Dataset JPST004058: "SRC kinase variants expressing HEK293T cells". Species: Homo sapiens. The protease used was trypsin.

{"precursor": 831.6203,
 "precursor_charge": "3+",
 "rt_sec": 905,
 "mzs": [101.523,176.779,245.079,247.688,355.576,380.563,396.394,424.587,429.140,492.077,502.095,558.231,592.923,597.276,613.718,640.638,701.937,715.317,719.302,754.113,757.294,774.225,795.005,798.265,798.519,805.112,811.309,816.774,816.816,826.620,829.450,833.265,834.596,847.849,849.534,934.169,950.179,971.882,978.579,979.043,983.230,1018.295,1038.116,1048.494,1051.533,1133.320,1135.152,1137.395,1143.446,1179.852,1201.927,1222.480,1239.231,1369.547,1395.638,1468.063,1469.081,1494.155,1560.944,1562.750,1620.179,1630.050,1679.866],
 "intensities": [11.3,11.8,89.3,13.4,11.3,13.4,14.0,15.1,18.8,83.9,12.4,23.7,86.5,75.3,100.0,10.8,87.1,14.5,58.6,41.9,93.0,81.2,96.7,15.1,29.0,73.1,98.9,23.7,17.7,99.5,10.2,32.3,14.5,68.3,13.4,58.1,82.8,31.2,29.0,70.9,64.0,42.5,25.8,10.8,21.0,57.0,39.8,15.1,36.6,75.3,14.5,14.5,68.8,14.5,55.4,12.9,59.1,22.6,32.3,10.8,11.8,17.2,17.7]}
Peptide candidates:
  DEEEEKEVENEDEDDDDS(+79.97)DK (prob. 90%)
Monoisotopic mass: 2491.8395 Da | Precursor error: -0.2 ppm | Explained intensity: 11% | Backbone bonds with an ion: 5 of 19 | Observed mass: 2491.839 Da
Peak annotations: [(429.140, "y3"), (774.225, "y6"), (1018.295, "y8"), (1133.320, "y9"), (245.079, "b2")]